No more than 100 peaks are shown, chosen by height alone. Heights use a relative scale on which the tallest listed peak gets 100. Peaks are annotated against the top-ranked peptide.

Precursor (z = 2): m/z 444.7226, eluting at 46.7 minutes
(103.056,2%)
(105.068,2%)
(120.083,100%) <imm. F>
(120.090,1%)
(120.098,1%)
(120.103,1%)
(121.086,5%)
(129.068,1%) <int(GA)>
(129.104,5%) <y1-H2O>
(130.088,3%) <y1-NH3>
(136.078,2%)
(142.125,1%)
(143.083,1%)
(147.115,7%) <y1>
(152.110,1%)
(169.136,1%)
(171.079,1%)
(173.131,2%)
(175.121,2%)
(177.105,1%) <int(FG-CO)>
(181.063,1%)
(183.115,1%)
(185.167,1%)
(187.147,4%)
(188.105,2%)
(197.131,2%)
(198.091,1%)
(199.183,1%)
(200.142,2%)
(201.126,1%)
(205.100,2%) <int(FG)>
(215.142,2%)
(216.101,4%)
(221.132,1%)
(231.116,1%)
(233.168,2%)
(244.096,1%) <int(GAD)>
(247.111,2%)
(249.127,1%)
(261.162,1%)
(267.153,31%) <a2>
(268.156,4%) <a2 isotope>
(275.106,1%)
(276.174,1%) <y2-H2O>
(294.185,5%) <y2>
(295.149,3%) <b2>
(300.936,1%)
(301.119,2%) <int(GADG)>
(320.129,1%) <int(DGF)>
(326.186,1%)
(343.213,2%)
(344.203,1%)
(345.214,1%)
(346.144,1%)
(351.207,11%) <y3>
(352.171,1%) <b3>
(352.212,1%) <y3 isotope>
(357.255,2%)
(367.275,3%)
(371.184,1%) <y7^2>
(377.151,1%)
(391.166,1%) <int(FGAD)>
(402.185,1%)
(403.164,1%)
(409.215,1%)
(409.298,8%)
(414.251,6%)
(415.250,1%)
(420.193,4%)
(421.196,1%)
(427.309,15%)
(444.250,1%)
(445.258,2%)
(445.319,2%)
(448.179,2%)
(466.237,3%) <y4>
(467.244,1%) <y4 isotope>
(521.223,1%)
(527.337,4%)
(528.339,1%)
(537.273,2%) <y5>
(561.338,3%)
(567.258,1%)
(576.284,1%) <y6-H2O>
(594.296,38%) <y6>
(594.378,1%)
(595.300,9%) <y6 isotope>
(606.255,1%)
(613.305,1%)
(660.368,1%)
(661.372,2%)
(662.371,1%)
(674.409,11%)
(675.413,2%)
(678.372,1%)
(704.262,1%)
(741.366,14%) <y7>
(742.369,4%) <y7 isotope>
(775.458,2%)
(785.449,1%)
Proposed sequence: FFGADGFK
Match probability: 0.99
Mods: none | Formula: C44H57N9O11 | Error: +14.5 ppm | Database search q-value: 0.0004 | Protein match: Phosphoglucosamine mutase (glmM, A0A2R7ZWE5) | Species: Carnobacterium divergens | Measured neutral mass: 887.431 Da
Probably mixed in: LTFLAPAR (2+), giving 175.121 is y1, 215.142 is b2, 343.213 is y3, 414.251 is y4, 527.337 is y5, 674.409 is y6, 775.458 is y7

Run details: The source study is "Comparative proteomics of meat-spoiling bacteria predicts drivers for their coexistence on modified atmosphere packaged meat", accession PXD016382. Experimental condition: material: bacterial cells; medium: meat simulation medium; time: exponential growth phase. The protein sample was treated with trypsin for digestion. Fragment spectra were generated by HCD and measured on Q Exactive HF-X.